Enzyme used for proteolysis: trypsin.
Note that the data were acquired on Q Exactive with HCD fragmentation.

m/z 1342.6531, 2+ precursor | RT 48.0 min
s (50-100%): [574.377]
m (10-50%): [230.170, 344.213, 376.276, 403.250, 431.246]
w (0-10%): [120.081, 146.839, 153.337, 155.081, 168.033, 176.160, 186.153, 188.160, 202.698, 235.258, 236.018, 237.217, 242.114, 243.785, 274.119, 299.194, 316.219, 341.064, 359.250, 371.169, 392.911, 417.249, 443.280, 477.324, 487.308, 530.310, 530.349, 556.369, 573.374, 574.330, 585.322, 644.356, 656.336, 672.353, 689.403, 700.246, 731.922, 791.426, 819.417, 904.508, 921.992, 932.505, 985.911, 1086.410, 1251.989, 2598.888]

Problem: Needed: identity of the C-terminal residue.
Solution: Lysine (K).

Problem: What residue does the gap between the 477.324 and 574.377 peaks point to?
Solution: That is a gap of 97.053, so it matches proline (P) (residue mass 97.053).

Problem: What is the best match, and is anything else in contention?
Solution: [TMT6plex]-NSPGSFIC[Carbamidomethyl]EC[Carbamidomethyl]SPESTLDPTK[TMT6plex] (0.99)

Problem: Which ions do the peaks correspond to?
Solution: 574.38 -> y3; 230.17 -> cleaved tag; 376.28 -> y1; 344.21 -> b1; 431.25 -> b2; 403.25 -> a2; 316.22 -> a1; 477.32 -> y2; 819.42 -> b6; 672.35 -> b5; 791.43 -> a6; 689.40 -> y4; 932.51 -> b7; 242.11 -> int. SPG; 120.08 -> immonium F; 556.37 -> y3-H2O; 644.36 -> a5; 585.32 -> b4; 904.51 -> a7; 359.25 -> y1-NH3; 155.08 -> int. PG

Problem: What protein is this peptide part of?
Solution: Fibrillin-1 (Fbn1, Q61554), residues 825 to 844.

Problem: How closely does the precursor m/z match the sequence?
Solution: m/z calculated: 1342.6510. Resulting error: +1.5 ppm.

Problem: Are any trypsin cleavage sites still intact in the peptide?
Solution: No missed cleavages.